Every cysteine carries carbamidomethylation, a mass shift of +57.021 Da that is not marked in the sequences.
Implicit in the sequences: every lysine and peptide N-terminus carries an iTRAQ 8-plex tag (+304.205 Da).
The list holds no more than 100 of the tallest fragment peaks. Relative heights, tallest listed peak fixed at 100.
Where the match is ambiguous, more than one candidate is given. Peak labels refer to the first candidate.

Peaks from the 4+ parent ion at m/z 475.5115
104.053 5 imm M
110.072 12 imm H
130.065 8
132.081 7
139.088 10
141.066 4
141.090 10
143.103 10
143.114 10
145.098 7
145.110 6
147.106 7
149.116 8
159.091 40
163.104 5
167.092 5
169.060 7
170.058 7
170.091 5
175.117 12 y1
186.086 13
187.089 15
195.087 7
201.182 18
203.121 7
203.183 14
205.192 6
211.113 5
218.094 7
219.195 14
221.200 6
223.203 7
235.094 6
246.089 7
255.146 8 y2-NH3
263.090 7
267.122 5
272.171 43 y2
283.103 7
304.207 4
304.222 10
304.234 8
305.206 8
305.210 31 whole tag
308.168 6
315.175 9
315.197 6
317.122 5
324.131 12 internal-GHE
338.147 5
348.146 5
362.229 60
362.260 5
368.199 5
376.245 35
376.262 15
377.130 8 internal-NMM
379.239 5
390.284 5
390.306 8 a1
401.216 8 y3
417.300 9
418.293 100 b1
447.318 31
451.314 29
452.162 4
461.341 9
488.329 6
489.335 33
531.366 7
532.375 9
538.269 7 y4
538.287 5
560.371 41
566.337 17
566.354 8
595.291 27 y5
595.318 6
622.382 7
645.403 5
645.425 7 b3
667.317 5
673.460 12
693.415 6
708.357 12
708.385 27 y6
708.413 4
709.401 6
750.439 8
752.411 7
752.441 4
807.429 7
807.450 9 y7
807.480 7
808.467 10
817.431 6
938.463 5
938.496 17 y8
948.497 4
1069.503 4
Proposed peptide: LINANMMVLGHEPR (prob. 0.99)
Modifications: only the fixed ones
Elemental formula: C75[13C]7H139N24[15N]O22S2
Precursor error: -0.2 ppm
Share of listed intensity explained: 29%
Protein: MPN domain-containing protein (PSMD14, A0ABI7Y6G0)
Location: 162-175
Organism: Felis catus
Precursor neutral mass: 1898.017 Da
Order not shown by the fragments: I2-N3, A4-M6

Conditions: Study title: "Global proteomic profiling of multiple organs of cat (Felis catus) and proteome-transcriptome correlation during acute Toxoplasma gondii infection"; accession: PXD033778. The analysed material came from Felis catus. Sample details: time: 7 days post-infection. The protease used was trypsin. Acquisition was done on TripleTOF 5600.